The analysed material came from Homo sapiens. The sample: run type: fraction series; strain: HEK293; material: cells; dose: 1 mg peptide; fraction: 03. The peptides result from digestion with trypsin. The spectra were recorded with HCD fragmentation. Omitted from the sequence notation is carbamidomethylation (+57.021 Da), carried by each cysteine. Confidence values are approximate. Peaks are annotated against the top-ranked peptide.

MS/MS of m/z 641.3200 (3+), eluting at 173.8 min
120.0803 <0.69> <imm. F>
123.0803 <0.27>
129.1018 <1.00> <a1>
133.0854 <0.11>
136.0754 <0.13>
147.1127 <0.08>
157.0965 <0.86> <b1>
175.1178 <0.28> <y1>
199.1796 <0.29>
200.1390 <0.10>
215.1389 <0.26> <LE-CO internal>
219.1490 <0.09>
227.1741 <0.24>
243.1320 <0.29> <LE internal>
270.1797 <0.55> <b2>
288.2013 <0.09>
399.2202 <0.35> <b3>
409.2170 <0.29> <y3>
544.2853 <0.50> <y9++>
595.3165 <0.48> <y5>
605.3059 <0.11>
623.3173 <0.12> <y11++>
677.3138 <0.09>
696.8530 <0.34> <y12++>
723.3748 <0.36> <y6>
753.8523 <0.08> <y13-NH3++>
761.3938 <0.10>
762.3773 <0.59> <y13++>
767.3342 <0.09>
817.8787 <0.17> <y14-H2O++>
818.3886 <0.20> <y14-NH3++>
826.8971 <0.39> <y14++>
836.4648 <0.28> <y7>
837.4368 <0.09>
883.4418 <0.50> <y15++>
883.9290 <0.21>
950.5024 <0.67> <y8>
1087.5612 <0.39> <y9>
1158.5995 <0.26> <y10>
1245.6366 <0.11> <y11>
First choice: [+43.0058]-ILEMFSAHNLQSVFSR (high, 99%)
Modifications: carbamylation on the N-terminus | Matched intensity: 83% | Source protein: Putative ATP-dependent RNA helicase DHX57 (DHX57, Q6P158) | Residues: 1008-1023 | Observed mass: 1920.938 Da